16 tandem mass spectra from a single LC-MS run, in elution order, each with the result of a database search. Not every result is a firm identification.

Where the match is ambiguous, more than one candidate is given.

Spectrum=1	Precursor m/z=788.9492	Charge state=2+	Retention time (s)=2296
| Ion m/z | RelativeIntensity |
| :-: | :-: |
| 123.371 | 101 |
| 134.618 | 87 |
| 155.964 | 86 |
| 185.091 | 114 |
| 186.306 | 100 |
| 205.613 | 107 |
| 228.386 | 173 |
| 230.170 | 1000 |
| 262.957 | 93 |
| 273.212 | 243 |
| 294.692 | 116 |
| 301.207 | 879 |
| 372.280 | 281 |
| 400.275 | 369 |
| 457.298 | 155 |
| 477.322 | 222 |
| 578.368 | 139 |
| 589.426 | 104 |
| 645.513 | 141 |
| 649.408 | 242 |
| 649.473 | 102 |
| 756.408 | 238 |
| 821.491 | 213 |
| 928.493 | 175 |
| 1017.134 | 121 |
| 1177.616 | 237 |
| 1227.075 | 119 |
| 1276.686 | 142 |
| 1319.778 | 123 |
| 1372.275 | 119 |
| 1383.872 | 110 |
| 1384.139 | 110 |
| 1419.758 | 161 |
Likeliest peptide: (+229.16)-AVGPSDTAATTK(+229.16), high
PTMs: a TMT 6/10/11-plex tag on the N-terminus and a TMT 6/10/11-plex tag on K12
Calculated monoisotopic mass: 1575.8874 Da
Residues whose order the peaks leave open: P4-D6, T7-A8, T11-K12
Fragment assignments:
tag ion 230.170
b1 301.207
b2 400.275
a2 372.280
a1 273.212
y4 649.408
b6 756.408
y10 1177.616
y2 477.322
y6 821.491
b8 928.493
b3 457.298
y11 1276.686
y3 578.368
PS internal 185.091

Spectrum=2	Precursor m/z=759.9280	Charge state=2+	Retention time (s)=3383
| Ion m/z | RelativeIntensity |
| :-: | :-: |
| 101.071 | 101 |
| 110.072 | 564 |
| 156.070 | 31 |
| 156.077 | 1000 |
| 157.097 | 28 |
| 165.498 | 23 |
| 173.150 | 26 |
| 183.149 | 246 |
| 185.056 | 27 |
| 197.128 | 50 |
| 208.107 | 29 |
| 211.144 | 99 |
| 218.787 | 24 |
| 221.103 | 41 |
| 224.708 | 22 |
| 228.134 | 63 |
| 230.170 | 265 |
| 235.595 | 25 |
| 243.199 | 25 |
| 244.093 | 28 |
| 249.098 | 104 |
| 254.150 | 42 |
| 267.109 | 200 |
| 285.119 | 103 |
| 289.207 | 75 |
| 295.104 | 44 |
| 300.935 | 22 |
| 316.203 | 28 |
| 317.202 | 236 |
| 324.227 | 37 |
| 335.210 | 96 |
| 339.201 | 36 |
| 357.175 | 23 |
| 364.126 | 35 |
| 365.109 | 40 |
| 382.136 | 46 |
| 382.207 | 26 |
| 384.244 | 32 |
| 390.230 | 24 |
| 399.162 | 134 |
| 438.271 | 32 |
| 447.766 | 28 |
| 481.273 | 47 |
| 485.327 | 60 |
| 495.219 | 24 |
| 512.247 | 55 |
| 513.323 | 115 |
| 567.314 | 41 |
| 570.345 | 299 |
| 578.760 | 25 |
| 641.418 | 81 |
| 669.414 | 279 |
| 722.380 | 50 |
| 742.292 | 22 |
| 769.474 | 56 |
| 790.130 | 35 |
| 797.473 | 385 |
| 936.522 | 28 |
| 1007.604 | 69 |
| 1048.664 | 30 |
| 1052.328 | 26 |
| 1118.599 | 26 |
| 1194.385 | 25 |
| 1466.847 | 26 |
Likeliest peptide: (+229.16)-SPVGVQPILNEH, high
PTMs: a TMT 6/10/11-plex tag on the N-terminus
Calculated monoisotopic mass: 1517.8405 Da
Residues whose order the peaks leave open: P2-V3, P7-I8
Fragment assignments:
y1 156.077
imm H 110.072
b6 797.473
b4 570.345
b5 669.414
tag ion 230.170
PI-CO internal 183.149
b1 317.202
y2-H2O 267.109
y3 399.162
b3 513.323
y2 285.119
imm Q 101.071
PI internal 211.144
a5 641.418
a1 289.207
b8 1007.604
VQ internal 228.134
a3 485.327
a6 769.474
y4 512.247
PV internal 197.128
y6 722.380
PVGVQ internal 481.273
y3-NH3 382.136
PVG internal 254.150
PILNE internal 567.314
PIL internal 324.227
QPI internal 339.201
VQPI internal 438.271
NE internal 244.093
VG internal 157.097
GVQP internal 382.207
y4-NH3 495.219
LNE internal 357.175

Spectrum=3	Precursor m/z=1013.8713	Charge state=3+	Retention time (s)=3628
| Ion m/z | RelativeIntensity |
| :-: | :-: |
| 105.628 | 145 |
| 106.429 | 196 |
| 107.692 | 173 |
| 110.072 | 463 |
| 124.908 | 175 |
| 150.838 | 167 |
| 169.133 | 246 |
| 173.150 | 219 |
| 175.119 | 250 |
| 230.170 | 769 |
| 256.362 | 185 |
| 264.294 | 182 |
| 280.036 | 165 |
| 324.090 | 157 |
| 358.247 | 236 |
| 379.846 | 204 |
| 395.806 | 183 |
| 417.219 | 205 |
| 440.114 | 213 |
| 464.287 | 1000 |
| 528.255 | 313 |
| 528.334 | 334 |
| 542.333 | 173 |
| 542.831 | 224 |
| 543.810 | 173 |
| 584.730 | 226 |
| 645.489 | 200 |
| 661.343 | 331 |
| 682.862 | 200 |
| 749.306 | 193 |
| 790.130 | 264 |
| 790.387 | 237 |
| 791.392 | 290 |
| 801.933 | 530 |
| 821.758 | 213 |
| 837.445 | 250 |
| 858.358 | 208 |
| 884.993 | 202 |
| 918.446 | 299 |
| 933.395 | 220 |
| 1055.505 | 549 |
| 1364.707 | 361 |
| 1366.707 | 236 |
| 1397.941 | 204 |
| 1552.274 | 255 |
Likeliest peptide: (+229.16)-QK(+229.16)PDGVFQEDAPVIHQEMIGGQR as its M+2 isotope, high
PTMs: a TMT 6/10/11-plex tag on the N-terminus and a TMT 6/10/11-plex tag on K2
Calculated monoisotopic mass: 3036.5857 Da
Residues whose order the peaks leave open: Q1-K2, P3-D4, G5-V6, F7-D10, P12-I14, M18-I19, G20-Q22
Fragment assignments:
b4++ 464.287
tag ion 230.170
y9 1055.505
b10++ 801.933
imm H 110.072
y12 1364.707
y6 661.343
y9++ 528.255
y8 918.446
y7 M+1 791.392
y1 175.119
b11++ 837.445
y7 790.387
b2++ 358.247
b6++ M+1 542.831
y4 417.219
y12++ 682.862
b6++ 542.333

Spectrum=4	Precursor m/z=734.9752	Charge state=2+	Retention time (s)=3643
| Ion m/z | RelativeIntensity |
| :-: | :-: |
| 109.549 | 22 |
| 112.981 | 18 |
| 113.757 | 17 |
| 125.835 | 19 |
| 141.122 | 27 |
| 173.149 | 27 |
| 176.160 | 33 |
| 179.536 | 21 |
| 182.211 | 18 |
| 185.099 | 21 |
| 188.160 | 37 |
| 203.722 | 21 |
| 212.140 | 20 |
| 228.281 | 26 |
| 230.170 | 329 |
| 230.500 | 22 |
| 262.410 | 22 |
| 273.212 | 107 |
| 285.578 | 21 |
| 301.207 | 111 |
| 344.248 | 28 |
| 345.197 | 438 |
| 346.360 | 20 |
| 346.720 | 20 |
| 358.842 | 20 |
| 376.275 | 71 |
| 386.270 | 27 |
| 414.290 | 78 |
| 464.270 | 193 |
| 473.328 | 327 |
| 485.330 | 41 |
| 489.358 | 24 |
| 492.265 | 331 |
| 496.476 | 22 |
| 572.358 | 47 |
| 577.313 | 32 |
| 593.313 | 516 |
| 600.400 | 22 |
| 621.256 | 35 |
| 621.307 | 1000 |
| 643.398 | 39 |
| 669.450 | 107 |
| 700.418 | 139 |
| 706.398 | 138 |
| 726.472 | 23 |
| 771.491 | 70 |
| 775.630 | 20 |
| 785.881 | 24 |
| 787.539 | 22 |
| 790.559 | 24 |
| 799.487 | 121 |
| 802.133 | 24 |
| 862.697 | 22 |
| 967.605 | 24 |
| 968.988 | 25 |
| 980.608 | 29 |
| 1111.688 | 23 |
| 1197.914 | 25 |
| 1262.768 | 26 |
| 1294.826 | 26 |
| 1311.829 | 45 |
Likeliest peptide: (+229.16)-ALASAGVPVPK(+229.16) as its M+1 isotope, fairly high
PTMs: a TMT 6/10/11-plex tag on the N-terminus and a TMT 6/10/11-plex tag on K11
Calculated monoisotopic mass: 1466.9226 Da
Residues whose order the peaks leave open: P8-V9
Fragment assignments:
tag ion 230.170
y2 473.328
b6 700.418
b7 799.487
b1 301.207
a1 273.212
y4 669.450
b2 414.290
y1 376.275
a7 771.491
b4 572.358
b3 485.330
b5 643.398

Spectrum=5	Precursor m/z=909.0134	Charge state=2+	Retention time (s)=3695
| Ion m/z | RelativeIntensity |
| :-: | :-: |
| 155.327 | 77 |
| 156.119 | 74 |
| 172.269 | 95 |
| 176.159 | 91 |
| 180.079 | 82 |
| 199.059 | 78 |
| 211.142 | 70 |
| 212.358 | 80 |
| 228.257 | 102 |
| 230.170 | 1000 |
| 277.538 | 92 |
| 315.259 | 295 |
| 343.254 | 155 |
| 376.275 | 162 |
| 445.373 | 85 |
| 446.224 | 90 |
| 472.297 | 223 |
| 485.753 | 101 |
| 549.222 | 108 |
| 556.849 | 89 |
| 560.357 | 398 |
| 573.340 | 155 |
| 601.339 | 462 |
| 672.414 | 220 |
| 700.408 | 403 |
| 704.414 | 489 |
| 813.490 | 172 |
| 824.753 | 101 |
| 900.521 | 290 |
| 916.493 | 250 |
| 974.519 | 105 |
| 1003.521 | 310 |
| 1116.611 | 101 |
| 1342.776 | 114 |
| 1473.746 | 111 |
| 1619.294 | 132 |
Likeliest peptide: (+229.16)-IEEVLSPDGSPSK(+229.16) as its M+1 isotope, high
PTMs: a TMT 6/10/11-plex tag on the N-terminus and a TMT 6/10/11-plex tag on K13
Calculated monoisotopic mass: 1815.0031 Da
Residues whose order the peaks leave open: P7-D8, G9-S10, P11-S12
Fragment assignments:
tag ion 230.170
y5 704.414
b3 601.339
b4 700.408
y3 560.357
y8 1003.521
a1 315.259
b6 900.521
y7 916.493
b2 472.297
a4 672.414
b5 813.490
y1 376.275
b1 343.254
a3 573.340
y9 1116.611

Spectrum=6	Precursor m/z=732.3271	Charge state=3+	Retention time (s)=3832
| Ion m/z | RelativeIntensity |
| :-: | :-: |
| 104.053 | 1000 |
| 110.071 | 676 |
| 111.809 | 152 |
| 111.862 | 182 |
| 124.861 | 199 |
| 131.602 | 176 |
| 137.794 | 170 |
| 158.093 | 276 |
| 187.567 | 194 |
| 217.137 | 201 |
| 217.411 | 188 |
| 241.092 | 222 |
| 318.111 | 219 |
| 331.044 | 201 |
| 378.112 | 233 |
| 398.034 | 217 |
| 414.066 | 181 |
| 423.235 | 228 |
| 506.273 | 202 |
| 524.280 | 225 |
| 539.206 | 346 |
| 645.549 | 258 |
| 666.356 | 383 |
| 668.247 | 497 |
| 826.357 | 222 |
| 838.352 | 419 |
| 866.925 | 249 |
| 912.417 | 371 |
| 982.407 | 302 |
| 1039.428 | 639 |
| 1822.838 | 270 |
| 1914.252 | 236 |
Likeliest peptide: TAIHTAAMDMLGGSGIESQC(+45.99)R, fairly high
PTMs: methylthio (MMTS) blocking on C20
Calculated monoisotopic mass: 2193.9639 Da
Residues whose order the peaks leave open: T1-H4, M8-D9, M10-L11, G13-S14, G15-I16, S18-R21
Fragment assignments:
imm M 104.053
imm H 110.071
y10 1039.428
y5 668.247
y7 838.352
b7 666.356
b9 912.417
y4 539.206
y9 982.407
y1-NH3 158.093
MDM internal 378.112
b4 423.235
b5 524.280
AMD internal 318.111
b5-H2O 506.273

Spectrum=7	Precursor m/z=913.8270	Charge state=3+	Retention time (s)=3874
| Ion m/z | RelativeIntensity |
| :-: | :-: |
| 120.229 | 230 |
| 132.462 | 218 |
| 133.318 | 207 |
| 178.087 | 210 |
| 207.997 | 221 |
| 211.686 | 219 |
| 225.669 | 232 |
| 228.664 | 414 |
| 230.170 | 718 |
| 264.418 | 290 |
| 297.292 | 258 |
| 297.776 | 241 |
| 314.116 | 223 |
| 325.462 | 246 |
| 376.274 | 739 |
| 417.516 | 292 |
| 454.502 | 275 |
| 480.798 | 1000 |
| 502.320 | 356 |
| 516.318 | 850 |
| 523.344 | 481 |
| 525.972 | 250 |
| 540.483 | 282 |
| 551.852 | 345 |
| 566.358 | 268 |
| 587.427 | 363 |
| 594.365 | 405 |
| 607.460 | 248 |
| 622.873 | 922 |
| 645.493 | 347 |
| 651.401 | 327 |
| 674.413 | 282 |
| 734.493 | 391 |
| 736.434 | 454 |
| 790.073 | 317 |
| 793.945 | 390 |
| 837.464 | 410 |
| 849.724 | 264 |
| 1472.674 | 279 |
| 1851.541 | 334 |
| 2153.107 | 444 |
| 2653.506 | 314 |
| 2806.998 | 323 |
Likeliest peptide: (+229.16)-K(+229.16)FPEAVGGINDAEDGEQFK(+229.16) as its M+1 isotope, high
PTMs: a TMT 6/10/11-plex tag on the N-terminus, a TMT 6/10/11-plex tag on K1 and a TMT 6/10/11-plex tag on K19
Calculated monoisotopic mass: 2737.4531 Da
Residues whose order the peaks leave open: P3-E4, V6-G7, I9-N10, A12-D14, G15-E16
Fragment assignments:
b4++ 480.798
b8++ 622.873
b5++ 516.318
y1 376.274
tag ion 230.170
y2 523.344
b10++ 736.434
y5 837.464
b7++ 594.365
b2 734.493
b11++ 793.945
b1 587.427
y3 651.401

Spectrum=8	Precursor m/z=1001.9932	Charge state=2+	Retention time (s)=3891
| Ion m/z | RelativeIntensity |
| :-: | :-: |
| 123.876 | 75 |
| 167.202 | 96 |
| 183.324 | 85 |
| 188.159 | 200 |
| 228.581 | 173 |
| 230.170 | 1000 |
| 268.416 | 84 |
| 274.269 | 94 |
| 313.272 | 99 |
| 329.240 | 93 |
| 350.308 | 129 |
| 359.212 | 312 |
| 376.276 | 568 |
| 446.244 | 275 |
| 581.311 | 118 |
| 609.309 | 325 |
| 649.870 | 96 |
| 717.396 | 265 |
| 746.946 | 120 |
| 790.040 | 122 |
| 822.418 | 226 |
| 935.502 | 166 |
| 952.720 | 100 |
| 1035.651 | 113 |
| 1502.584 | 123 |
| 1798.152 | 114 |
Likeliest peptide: (+229.16)-ESYVNLC(+45.99)SNPEDK(+229.16) as its M+1 isotope, high
PTMs: a TMT 6/10/11-plex tag on the N-terminus, methylthio (MMTS) blocking on C7 and a TMT 6/10/11-plex tag on K13
Calculated monoisotopic mass: 2000.9589 Da
Residues whose order the peaks leave open: V4-N5, C7-N9, P10-D12
Fragment assignments:
tag ion 230.170
y1 376.276
b3 609.309
b1 359.212
b2 446.244
y4 717.396
b5 822.418
b6 935.502
a3 581.311

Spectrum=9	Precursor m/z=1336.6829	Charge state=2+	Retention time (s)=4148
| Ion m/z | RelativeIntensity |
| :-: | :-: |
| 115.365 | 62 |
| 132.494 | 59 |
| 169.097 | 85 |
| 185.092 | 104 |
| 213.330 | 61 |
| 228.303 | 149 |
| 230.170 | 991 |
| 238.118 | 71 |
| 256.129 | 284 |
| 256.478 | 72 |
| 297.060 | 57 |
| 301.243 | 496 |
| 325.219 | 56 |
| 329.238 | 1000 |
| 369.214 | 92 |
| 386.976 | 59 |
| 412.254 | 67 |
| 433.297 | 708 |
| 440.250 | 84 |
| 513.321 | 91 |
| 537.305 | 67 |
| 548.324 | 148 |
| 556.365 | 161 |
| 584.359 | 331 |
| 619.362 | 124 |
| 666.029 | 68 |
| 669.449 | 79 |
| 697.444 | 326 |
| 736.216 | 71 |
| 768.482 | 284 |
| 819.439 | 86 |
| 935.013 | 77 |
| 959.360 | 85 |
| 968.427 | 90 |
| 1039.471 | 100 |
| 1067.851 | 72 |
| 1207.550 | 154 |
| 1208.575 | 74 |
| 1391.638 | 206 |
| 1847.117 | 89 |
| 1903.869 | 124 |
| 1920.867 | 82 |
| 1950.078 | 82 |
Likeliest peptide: (+229.16)-VPSALAPASQEPSPAAC(+45.99)AEADGK(+229.16) as its M+1 isotope, high
PTMs: a TMT 6/10/11-plex tag on the N-terminus, methylthio (MMTS) blocking on C17 and a TMT 6/10/11-plex tag on K23
Calculated monoisotopic mass: 2670.3399 Da
Residues whose order the peaks leave open: P2-S3, P7-E11, P12-S13, P14-A15, A18-E19, G22-K23
Fragment assignments:
b1 329.238
tag ion 230.170
y2 433.297
a1 301.243
b4 584.359
b5 697.444
PSA internal 256.129
b6 768.482
y12 1391.638
a4 556.365
y10 1207.550
y3 548.324
y17 1903.869
y4 619.362
PS internal 185.092
y8 1039.471
PSAL internal 369.214
b3 513.321
y7 968.427
y6 819.439
AP internal 169.097
PSALA internal 440.250
a5 669.449
PSA-H2O internal 238.118
PSALAP internal 537.305

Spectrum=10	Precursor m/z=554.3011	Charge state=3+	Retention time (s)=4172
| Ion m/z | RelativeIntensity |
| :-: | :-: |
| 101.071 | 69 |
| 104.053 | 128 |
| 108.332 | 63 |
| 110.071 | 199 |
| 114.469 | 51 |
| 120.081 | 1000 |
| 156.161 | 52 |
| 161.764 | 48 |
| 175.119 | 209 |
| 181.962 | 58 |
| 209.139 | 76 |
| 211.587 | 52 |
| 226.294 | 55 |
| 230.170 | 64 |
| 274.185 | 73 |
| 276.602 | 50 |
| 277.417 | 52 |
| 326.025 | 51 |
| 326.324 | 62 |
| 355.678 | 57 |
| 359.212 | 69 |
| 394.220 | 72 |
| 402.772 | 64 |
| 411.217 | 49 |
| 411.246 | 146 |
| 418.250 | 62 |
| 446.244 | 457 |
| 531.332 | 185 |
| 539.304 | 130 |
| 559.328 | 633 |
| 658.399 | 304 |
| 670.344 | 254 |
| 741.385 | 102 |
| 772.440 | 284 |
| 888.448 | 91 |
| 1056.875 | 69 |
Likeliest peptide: (+229.16)-ESLVNFAMQHVR as its M+1 isotope, high
PTMs: a TMT 6/10/11-plex tag on the N-terminus
Calculated monoisotopic mass: 1658.8766 Da
Residues whose order the peaks leave open: none
Fragment assignments:
imm F 120.081
b3 559.328
b2 446.244
b4 658.399
b5 772.440
y5 670.344
y1 175.119
imm H 110.071
a3 531.332
y3 411.246
y4 539.304
imm M 104.053
y6 741.385
y7 888.448
y2 274.185
y3-NH3 394.220
imm Q 101.071
b1 359.212
tag ion 230.170
a2 418.250

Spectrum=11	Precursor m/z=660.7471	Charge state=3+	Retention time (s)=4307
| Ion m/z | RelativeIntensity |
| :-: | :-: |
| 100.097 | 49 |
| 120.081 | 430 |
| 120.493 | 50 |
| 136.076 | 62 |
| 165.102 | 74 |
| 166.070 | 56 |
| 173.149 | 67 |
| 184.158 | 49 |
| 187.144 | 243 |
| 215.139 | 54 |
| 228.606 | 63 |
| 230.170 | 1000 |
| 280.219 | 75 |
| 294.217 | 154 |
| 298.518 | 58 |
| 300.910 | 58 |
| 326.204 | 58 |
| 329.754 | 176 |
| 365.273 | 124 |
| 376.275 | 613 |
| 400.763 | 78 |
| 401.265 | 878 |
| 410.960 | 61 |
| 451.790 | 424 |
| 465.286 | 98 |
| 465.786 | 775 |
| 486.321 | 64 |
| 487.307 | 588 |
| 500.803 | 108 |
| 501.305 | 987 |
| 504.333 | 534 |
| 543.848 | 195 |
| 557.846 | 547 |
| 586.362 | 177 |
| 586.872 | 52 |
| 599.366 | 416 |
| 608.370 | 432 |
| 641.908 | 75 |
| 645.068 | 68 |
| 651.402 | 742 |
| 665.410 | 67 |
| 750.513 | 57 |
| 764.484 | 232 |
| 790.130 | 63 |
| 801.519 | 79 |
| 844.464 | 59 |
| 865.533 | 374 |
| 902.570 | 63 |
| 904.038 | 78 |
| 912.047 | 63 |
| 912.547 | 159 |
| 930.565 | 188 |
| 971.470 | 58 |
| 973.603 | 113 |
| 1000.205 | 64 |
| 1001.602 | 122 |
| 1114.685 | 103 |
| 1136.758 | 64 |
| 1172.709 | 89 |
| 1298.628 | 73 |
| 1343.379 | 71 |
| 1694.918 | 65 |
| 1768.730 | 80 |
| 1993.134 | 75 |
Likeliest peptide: (+229.16)-K(+229.16)VDEAITLFQK(+229.16) as its M+1 isotope, high
PTMs: a TMT 6/10/11-plex tag on the N-terminus, a TMT 6/10/11-plex tag on K1 and a TMT 6/10/11-plex tag on K11
Calculated monoisotopic mass: 1978.2071 Da
Residues whose order the peaks leave open: V2-D3
Fragment assignments:
tag ion 230.170
b5++ 501.305
b3++ 401.265
b4++ 465.786
y3 651.402
y1 376.275
y2-NH3 487.307
b6++ 557.846
y2 504.333
b7++ 608.370
imm F 120.081
b7-H2O++ 599.366
y5 865.533
IT-CO internal 187.144
y4 764.484
b4 930.565
b4-H2O 912.547
b1++ 294.217
b5 1001.602
a5 973.603
b6 1114.685
b3 801.519
y2-H2O 486.321
a4 902.570
y3++ 326.204
IT internal 215.139

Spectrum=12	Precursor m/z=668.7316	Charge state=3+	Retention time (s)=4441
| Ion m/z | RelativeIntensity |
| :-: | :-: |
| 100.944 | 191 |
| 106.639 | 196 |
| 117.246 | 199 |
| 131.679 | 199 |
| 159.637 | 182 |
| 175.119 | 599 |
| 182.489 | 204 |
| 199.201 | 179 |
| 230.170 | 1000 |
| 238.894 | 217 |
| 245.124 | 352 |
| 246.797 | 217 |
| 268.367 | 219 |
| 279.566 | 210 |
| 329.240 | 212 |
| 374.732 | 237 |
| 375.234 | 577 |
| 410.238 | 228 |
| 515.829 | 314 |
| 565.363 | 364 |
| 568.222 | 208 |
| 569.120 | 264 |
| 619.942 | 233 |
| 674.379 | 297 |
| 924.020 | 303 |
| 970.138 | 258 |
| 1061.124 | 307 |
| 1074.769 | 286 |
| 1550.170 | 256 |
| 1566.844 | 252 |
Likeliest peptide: (+229.16)-VNK(+229.16)VMVAEALDISR as its M+1 isotope, fairly high
PTMs: a TMT 6/10/11-plex tag on the N-terminus and a TMT 6/10/11-plex tag on K3
Calculated monoisotopic mass: 2002.1651 Da
Residues whose order the peaks leave open: N2-M5, A7-E8, A9-D11, I12-S13
Fragment assignments:
tag ion 230.170
y1 175.119
y3 375.234
b6++ 565.363
y2-NH3 245.124
b5++ 515.829
y6 674.379
b1 329.240

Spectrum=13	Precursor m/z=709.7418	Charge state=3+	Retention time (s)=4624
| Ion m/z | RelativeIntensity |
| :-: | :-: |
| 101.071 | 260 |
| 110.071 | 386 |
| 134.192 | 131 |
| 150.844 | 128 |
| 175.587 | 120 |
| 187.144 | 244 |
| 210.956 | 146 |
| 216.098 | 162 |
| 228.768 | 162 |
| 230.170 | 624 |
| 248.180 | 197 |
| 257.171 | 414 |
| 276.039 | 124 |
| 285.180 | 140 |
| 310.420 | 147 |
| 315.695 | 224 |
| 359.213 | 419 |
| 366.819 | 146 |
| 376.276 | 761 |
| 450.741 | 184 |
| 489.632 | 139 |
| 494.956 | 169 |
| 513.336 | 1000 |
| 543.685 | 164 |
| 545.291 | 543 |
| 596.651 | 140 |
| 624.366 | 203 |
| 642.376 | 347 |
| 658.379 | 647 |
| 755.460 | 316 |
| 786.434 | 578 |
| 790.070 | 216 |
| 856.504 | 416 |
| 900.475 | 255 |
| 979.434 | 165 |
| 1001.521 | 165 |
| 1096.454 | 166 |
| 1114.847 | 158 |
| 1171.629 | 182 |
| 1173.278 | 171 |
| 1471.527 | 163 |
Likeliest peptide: (+229.16)-EWIQNTLGVTLEHK(+229.16) as its M+1 isotope, high
PTMs: a TMT 6/10/11-plex tag on the N-terminus and a TMT 6/10/11-plex tag on K14
Calculated monoisotopic mass: 2125.1937 Da
Residues whose order the peaks leave open: L7-G8
Fragment assignments:
y2 513.336
y1 376.276
b3 658.379
tag ion 230.170
b4 786.434
b2 545.291
b1 359.213
y5 856.504
y2++ 257.171
imm H 110.071
y3 642.376
y4 755.460
imm Q 101.071
b5 900.475
y3-H2O 624.366
b8 1171.629
b6 1001.521
NT internal 216.098

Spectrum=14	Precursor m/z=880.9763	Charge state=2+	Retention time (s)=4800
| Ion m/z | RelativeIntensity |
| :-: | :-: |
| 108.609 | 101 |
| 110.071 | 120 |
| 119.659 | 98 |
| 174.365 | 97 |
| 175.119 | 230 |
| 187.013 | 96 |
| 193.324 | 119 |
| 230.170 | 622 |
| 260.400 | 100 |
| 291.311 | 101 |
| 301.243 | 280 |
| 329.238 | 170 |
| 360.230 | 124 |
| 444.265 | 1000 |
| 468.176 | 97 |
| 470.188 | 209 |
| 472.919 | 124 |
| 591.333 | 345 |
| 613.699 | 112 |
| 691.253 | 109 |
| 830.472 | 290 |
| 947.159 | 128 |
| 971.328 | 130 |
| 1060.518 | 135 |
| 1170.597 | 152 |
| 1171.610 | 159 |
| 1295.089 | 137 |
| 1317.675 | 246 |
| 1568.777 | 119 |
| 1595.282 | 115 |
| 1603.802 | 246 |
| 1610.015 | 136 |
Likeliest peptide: (+229.16)-VDFPQDQ(+0.98)LAALTGR, medium
Fragment assignments:
b2 444.265
tag ion 230.170
b3 591.333
y8 830.472
a1 301.243
y12 1317.675
y1 175.119
PQDQ(+0.98) internal 470.188
b1 329.238
b7 1060.518

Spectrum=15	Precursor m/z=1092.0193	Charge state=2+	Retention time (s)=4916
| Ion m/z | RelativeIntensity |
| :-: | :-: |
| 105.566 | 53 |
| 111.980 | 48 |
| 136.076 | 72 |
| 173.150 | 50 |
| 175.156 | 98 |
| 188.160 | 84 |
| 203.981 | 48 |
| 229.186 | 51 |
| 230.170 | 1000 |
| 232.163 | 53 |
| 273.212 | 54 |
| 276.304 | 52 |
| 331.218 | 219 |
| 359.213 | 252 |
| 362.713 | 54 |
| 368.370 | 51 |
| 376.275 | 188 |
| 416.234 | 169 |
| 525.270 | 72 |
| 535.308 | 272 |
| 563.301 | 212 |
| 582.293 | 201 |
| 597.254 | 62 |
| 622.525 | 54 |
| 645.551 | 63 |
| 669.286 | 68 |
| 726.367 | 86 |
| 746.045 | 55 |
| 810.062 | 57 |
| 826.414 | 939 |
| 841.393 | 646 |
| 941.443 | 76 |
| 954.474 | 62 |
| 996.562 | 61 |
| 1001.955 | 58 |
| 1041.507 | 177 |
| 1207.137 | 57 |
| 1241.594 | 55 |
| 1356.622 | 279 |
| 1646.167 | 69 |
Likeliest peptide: (+229.16)-EGFYDLSAEDPFGC(+45.99)K(+229.16) as its M+1 isotope, high
PTMs: a TMT 6/10/11-plex tag on the N-terminus, methylthio (MMTS) blocking on C14 and a TMT 6/10/11-plex tag on K15
Calculated monoisotopic mass: 2181.0164 Da
Residues whose order the peaks leave open: A8-E9, P11-F12
Fragment assignments:
tag ion 230.170
y5 826.414
b5 841.393
b10 1356.622
a3 535.308
b1 359.213
a1 331.218
b3 563.301
y3 582.293
y1 376.275
b7 1041.507
b2 416.234
b4 726.367
y6 941.443
imm Y 136.076
y2 525.270
b6 954.474
b9 1241.594

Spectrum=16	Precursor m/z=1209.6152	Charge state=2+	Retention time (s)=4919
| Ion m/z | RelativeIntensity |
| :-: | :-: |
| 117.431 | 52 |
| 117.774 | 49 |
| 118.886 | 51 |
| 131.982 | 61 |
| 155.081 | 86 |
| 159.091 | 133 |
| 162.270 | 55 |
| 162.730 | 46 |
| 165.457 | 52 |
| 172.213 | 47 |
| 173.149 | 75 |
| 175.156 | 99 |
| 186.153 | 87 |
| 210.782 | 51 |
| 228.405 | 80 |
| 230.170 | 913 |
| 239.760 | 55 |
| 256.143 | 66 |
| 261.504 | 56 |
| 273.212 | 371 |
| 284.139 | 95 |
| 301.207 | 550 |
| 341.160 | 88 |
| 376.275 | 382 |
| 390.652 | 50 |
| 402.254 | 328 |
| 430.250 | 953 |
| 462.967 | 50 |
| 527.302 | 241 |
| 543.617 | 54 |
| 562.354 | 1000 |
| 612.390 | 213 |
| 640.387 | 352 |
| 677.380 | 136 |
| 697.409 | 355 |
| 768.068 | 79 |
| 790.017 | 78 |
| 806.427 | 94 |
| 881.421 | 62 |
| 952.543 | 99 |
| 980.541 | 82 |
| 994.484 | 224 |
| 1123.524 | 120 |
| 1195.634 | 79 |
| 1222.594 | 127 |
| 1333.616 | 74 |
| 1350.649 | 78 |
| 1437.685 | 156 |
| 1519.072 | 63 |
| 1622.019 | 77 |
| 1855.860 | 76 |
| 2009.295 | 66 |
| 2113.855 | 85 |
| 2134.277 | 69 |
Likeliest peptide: (+229.16)-AEPLGPWSQVEGMEDWK(+229.16) as its M+1 isotope, high
PTMs: a TMT 6/10/11-plex tag on the N-terminus and a TMT 6/10/11-plex tag on K17
Calculated monoisotopic mass: 2416.2139 Da
Residues whose order the peaks leave open: P6-W7, G12-M13
Fragment assignments:
y2 562.354
b2 430.250
tag ion 230.170
b1 301.207
y1 376.275
a1 273.212
b5 697.409
b4 640.387
a2 402.254
b3 527.302
y6 994.484
a4 612.390
y10 1437.685
y3 677.380
imm W 159.091
y8 1222.594
y7 1123.524
a7 952.543
PW internal 284.139
y4 806.427
GPW internal 341.160
GP internal 155.081
b7 980.541
b9 1195.634
y9 1350.649
b15 1855.860
y9-NH3 1333.616
PW-CO internal 256.143

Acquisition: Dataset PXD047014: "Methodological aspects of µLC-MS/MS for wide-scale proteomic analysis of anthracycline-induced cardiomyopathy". Source species: Oryctolagus cuniculus. LV myocardium lysed in SDC/urea, TCEP/MMTS, acetone precipitation, Lys-C/trypsin digestion, TMT 10-plex labelling and pooling, high-pH reversed-phase fractionation, microflow (HALO C18, 1 mm) or nanoflow LC on Q Exactive Plus, positive mode MS2. Experimental condition: strain: New Zealand White; material: left ventricular myocardium; tmt channels: daunorubicin-treated and saline control, 3 animals each. Cleavage enzyme: trypsin. The data were collected using HCD fragmentation.